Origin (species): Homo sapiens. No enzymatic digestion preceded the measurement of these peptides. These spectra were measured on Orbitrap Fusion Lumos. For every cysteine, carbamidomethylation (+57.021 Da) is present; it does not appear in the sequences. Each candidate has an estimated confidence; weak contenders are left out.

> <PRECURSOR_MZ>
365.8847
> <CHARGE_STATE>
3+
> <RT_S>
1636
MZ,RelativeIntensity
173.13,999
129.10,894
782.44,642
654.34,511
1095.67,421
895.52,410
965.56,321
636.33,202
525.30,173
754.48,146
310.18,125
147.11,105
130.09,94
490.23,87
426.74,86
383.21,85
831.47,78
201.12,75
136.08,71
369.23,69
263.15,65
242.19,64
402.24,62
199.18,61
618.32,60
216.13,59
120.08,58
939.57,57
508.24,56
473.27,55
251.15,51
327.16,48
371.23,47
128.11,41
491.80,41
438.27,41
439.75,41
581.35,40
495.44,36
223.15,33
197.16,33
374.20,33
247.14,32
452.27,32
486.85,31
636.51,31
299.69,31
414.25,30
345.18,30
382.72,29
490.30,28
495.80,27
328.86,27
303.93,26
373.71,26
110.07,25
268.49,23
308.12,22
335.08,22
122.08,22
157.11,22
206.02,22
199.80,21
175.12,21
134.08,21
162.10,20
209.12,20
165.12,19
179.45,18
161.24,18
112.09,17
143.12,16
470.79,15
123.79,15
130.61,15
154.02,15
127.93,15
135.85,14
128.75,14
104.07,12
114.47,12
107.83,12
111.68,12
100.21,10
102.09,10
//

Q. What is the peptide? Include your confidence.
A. SILKESKYK, high

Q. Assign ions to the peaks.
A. 147.11 (y1), 310.18 (y2), 438.27 (y3), 525.30 (y4), 263.15 (y4^2), 654.34 (y5), 782.44 (y6), 895.52 (y7), 201.12 (b2), 129.10 (y1-18), 130.09 (y1-17), 636.33 (y5-18), 382.72 (y6-18^2), 383.21 (y6-17^2), 439.75 (y7-17^2), 495.80 (y8-18^2), 173.13 (a2), 216.13 (int SK), 242.19 (int LK), 327.16 (int KES-18), 345.18 (int KES), 371.23 (int LKE), 473.27 (int KESK), 508.24 (int ESKY), 136.08 (Imm-Y)

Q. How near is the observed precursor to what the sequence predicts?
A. Error -1.2 ppm vs. calculated m/z 365.8851.

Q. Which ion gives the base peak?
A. The signal at m/z 173.13 is annotated a2: the first 2 residues (SI), charge 1+, minus CO.

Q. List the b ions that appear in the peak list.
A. b2.